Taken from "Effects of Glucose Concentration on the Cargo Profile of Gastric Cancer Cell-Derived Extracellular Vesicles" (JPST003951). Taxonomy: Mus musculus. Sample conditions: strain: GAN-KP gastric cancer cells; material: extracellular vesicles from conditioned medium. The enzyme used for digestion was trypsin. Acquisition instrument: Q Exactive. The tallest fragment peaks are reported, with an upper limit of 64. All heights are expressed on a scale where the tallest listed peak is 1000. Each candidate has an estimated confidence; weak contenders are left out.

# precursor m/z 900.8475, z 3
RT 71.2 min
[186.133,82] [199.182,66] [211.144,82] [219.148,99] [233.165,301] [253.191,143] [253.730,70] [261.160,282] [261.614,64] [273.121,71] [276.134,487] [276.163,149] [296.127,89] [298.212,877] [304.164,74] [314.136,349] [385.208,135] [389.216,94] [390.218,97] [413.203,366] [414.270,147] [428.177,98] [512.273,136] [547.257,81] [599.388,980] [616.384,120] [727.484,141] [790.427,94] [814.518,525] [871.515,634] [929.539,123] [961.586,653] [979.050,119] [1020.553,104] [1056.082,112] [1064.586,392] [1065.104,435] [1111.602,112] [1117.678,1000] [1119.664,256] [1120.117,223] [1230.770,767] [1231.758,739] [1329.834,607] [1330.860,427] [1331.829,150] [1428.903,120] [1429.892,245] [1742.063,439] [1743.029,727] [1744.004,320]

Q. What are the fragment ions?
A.
* 211.144 = PL internal
* 233.165 = IF-CO internal
* 261.160 = IF internal
* 273.121 = GNT internal
* 276.134 = FQ internal
* 276.163 = y2
* 296.127 = PTD-H2O internal
* 298.212 = b3
* 304.164 = GVF internal
* 314.136 = PTD internal
* 413.203 = PTDV internal
* 428.177 = NPTD internal
* 512.273 = PTDVV internal
* 599.388 = y5
* 727.484 = y6
* 814.518 = y7
* 871.515 = y16++
* 961.586 = y8
* 979.050 = y18++
* 1056.082 = y20-NH3++
* 1064.586 = y20++
* 1117.678 = y10
* 1120.117 = y21-NH3++
* 1230.770 = y11
* 1329.834 = y12
* 1428.903 = y13

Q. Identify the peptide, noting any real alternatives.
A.
1) AIIFQGNTNPTDVVLGVFSKPLITR | 99%

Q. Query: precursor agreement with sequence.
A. The m/z should be 900.8410 in theory, so the error is +7.3 ppm.

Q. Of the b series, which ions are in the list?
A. b3.